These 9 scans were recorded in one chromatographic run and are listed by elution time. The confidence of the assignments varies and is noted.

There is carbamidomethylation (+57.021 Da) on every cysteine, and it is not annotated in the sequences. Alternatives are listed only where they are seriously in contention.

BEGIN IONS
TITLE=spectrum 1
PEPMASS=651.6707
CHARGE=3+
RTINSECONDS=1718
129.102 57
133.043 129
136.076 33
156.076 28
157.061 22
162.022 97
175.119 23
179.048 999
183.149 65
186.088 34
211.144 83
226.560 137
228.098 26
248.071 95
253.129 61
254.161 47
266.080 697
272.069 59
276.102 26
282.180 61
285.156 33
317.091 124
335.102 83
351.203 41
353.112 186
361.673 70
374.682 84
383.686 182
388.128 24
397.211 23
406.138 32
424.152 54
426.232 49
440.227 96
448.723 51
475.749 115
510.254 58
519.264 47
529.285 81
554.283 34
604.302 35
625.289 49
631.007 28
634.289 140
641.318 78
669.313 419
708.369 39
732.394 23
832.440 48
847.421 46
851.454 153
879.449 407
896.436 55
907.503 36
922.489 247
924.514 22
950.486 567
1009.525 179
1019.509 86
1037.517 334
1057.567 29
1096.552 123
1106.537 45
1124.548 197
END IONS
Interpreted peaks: y1 +R (175.119); y5 (604.302); y6 +K (732.394); y7 +D (847.421); y9 +PL (1057.567); y9^2 (529.285); b4 (554.283); b7 +IND (896.436); b7^2 (448.723); b7-64 (832.440)
Top hit: M[Oxidation]RIHINDPLDKQATER, probable
Chemical formula: C81H137N27O27S; Intensity explained: 6%; From protein: Phosphoglycerate dehydrogenase-like oxidoreductase (Ferpe_0341, H9UAD9); Species: Fervidobacterium pennivorans

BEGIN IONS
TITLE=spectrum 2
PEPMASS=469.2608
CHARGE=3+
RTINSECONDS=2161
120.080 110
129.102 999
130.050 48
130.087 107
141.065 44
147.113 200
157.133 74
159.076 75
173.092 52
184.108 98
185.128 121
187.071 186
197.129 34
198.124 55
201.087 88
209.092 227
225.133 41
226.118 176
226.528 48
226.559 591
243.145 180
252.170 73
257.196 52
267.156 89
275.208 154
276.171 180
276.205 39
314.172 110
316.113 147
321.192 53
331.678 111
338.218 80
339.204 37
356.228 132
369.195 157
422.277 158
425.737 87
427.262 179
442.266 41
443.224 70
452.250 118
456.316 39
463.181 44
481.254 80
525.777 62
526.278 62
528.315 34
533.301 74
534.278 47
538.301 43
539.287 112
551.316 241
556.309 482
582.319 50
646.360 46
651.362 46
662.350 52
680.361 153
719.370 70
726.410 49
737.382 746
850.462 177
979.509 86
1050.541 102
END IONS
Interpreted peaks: y1 +K (147.113); y2 +K (275.208); y3 +F (422.277); y4 +E (551.316); y5 +E (680.361); y6 +G (737.382); y6^2 (369.195); y7 +L (850.462); y7^2 (425.737); y8 +E (979.509); y9 +A (1050.541); y9^2 (525.777); y10^2 +I (582.319); y11^2 +K (646.360); b2 +NK (243.145); b3 +I (356.228); b4 +A (427.262); b5 +E (556.309); b7 +LG (726.410); y1-18 (129.102); y1-17 (130.087); y2-18 (257.196); y4-18^2 (267.156); y5-18 (662.350); y5-18^2 (331.678); y6-18 (719.370); y8-18^2 (481.254); b2-18 (225.133); b2-17 (226.118); b3-18 (338.218); b3-17 (339.204); b5-18 (538.301); b5-17 (539.287); a5 (528.315); int(IA-28) (157.133); int(GE-28) (159.076); int(AE-28) (173.092); int(IA) (185.128); int(GE) (187.071); int(AE) (201.087); int(FK) (276.171); int(IAE) (314.172); int(GEE) (316.113); int(KIAE) (442.266); int(GEEF) (463.181); immonium F (120.080); y9^2+i (526.278)
Top hit: NKIAELGEEFKK, confident
Chemical formula: C63H104N16O20; Intensity explained: 80%; From protein: Protein-export membrane protein SecF (secF, H9UE73); Species: Fervidobacterium pennivorans

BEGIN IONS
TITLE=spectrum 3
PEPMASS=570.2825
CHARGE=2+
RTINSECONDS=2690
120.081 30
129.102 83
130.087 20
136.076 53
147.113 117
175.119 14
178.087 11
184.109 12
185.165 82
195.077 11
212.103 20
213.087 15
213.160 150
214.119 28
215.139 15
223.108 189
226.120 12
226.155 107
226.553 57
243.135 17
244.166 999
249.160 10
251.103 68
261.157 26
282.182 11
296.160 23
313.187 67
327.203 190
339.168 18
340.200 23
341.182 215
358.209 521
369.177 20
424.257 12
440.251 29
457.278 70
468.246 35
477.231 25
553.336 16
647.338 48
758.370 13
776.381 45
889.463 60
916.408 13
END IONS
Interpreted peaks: y1 +K (147.113); y2 +N (261.157); y4 +SE (477.231); y6 +GL (647.338); y7 +E (776.381); y8 +L (889.463); b2 +SY (251.103); y1-18 (129.102); y1-17 (130.087); y7-18 (758.370); a2 (223.108); immonium Y (136.076)
Top hit: SYLEGLSENK, confident
Chemical formula: C49H78N12O19; Intensity explained: 21%; From protein: Alpha-mannosidase (Ferpe_1013, H9UC79); Species: Fervidobacterium pennivorans

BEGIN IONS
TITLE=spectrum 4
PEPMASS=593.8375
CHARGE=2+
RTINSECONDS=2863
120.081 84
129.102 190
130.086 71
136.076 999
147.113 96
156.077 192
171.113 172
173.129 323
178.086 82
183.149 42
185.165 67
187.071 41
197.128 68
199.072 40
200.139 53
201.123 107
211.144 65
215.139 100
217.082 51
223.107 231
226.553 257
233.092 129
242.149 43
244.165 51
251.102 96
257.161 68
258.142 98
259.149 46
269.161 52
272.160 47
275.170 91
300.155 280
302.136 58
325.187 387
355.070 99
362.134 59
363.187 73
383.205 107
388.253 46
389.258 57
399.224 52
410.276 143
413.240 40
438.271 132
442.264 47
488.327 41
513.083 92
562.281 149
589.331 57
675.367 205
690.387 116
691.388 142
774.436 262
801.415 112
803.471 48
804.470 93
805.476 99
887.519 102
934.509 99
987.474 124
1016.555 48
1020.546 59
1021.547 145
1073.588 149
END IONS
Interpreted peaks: y1 +K (147.113); y3 +SE (363.187); y5 +AQ (562.281); y6 +I (675.367); y7 +V (774.436); y8 +I (887.519); y9 +E (1016.555); y10 +G (1073.588); b2 +IG (171.113); b3 +E (300.155); b4 +I (413.240); y1-18 (129.102); y1-17 (130.086); y2-18 (258.142); a3 (272.160); int(GEIV) (399.224)
Top hit: IGEIVIAQSEK, confident
Chemical formula: C52H91N13O18; Intensity explained: 26%; From protein: Formate--tetrahydrofolate ligase (fhs, H9UD42); Species: Fervidobacterium pennivorans

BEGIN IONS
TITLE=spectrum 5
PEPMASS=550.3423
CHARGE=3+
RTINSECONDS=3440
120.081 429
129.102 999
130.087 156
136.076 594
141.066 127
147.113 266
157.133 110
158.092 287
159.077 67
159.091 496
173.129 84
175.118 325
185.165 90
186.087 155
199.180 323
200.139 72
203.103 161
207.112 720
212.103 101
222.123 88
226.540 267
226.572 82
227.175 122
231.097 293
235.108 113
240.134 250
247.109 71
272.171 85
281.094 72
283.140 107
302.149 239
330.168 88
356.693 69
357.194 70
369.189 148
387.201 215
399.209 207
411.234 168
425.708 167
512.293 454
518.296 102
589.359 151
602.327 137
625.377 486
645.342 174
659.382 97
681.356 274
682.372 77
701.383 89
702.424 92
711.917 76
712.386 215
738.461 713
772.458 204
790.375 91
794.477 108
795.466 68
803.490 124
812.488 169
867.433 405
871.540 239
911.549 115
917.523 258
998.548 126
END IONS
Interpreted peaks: y1 +R (175.118); y3 +SH (399.209); y4 +I (512.293); y5 +I (625.377); y6 +I (738.461); y12^2 (711.917); b2 +IL (227.175); b7 (812.488); b8 +V (911.549); y1-17 (158.092); y9-17^2 (518.296); b7-18 (794.477); b7-17 (795.466); a2 (199.180)
Top hit: ILKEINTVIIISHR, confident
Chemical formula: C75H133N21O20; Intensity explained: 26%

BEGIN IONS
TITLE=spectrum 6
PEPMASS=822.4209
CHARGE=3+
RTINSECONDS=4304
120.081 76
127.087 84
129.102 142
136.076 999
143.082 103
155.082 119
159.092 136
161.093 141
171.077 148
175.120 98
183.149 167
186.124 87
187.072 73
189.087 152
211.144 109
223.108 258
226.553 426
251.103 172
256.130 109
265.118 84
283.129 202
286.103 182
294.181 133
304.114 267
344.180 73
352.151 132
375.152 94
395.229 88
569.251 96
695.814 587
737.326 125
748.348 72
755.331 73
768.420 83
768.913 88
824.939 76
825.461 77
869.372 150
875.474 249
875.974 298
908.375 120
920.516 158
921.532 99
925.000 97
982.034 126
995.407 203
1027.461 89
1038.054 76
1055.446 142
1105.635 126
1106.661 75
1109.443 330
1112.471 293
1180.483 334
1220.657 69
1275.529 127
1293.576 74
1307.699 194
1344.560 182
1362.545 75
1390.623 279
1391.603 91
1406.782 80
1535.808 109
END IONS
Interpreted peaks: y2 +FK (294.181); y3 +T (395.229); y9 (920.516); y11 +GK (1105.635); y12 +D (1220.657); y13 +S (1307.699); y14 +V (1406.782); y15 +E (1535.808); y16^2 +I (824.939); y17^2 +T (875.474); y18^2 +V (925.000); y19^2 +N (982.034); b2 +ST (189.087); b3 +D (304.114); b4 +A (375.152); y1-18 (129.102); b2-18 (171.077); b3-18 (286.103); a2 (161.093); int(TIE) (344.180); immonium F (120.081); y17^2+i (875.974)
Top hit: STDAQNVTIEVSDGKGGIANLTFK, confident
Chemical formula: C105H173N29O39; Intensity explained: 30%; From protein: Uncharacterized protein (Ferpe_1343, H9UD27); Species: Fervidobacterium pennivorans

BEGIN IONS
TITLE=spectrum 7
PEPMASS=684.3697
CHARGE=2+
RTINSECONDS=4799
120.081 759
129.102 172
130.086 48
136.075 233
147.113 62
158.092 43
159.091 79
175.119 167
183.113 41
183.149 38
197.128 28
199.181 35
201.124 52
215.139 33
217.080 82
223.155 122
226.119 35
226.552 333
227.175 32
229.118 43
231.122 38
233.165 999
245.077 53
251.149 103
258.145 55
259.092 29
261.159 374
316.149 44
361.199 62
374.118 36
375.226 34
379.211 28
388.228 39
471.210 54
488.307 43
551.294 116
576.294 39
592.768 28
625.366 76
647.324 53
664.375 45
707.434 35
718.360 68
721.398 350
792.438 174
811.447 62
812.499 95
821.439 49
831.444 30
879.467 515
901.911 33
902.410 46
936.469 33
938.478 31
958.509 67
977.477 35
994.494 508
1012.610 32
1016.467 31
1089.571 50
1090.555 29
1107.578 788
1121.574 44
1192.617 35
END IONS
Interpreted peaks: y1 +R (175.119); y3 +NV (388.228); y4 +Y (551.294); y5 +L (664.375); y6 +G (721.398); y6^2 (361.199); y7 +A (792.438); y8 +S (879.467); y9 +D (994.494); y10 +L (1107.578); b2 +FI (261.159); y1-17 (158.092); y10-18 (1089.571); y10-17 (1090.555); a2 (233.165); int(IL-28) (199.181); int(LD-28) (201.124); int(IL) (227.175); int(LD) (229.118); int(LDS) (316.149); immonium F (120.081); immonium Y (136.075)
Top hit: FILDSAGLYNVR, confident
Chemical formula: C63H98N16O18; Intensity explained: 69%; From protein: Zn-dependent protease (Ferpe_1612, H9UDS8); Species: Fervidobacterium pennivorans

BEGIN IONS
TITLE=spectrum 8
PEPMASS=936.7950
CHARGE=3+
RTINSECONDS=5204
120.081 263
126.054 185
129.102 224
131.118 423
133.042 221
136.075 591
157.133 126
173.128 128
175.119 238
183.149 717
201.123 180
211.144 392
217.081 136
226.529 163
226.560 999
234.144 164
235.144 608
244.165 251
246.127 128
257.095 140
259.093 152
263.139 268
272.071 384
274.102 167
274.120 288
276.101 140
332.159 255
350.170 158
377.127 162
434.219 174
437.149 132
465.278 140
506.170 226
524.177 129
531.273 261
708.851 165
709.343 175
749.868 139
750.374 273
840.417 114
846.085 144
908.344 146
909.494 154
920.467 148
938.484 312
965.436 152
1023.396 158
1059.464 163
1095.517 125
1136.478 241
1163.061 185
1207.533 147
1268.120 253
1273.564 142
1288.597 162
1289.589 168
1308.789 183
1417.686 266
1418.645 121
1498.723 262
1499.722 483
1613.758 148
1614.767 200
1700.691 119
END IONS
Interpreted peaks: y2 +SK (234.144); y20^2 (1163.061); y22^2 +PI (1268.120); b2 +LC (274.120); y1-18 (129.102); y8-17 (920.467); a2 (246.127); immonium F (120.081); immonium C(cam) (133.042); immonium Y (136.075)
Top hit: LCPIGTFGTFDSYFHKQGEYLISK, unlikely; alternatively ICPIGTFGTFDSYFHKQGEYLISK, unlikely
Mass alone cannot separate the I and L versions.

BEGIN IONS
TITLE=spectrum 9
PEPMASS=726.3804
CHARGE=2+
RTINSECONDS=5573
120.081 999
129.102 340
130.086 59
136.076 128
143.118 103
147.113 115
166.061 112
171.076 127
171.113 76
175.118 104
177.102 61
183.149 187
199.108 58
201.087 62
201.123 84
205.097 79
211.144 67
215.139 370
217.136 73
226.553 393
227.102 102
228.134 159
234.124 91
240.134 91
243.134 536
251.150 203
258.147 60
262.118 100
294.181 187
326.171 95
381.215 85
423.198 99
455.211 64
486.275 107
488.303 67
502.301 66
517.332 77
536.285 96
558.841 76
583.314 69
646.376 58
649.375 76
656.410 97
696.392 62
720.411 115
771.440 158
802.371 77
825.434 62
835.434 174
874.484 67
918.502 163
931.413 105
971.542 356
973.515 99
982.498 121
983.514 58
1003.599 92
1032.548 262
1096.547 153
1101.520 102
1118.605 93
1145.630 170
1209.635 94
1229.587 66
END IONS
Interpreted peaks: y1 +R (175.118); y3 +TM[Oxidation] (423.198); y4 +I (536.285); y5 +L (649.375); y6 +A (720.411); y7 +D (835.434); y8 +F (982.498); y9 +N (1096.547); y10 +I (1209.635); b2 +IE (243.134); y6-64 (656.410); y7-64 (771.440); y8-64 (918.502); y9-64 (1032.548); y10-64 (1145.630); a2 (215.139); immonium F (120.081)
Top hit: IEINFDALITM[Oxidation]R, confident
Chemical formula: C64H106N16O20S; Intensity explained: 43%; From protein: Theronine dehydrogenase-like Zn-dependent dehydrogenase (Ferpe_1637, H9UDV2); Species: Fervidobacterium pennivorans

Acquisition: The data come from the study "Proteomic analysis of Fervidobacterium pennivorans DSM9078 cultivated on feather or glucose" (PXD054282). Taxonomy: Fervidobacterium pennivorans DSM 9078. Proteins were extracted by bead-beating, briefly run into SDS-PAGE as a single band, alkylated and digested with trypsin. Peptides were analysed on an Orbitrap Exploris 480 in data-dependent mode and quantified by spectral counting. Conditions of this sample: strain: DSM 9078; genome: CP003260. Protease for the digest: trypsin. Measured on Orbitrap Exploris 480.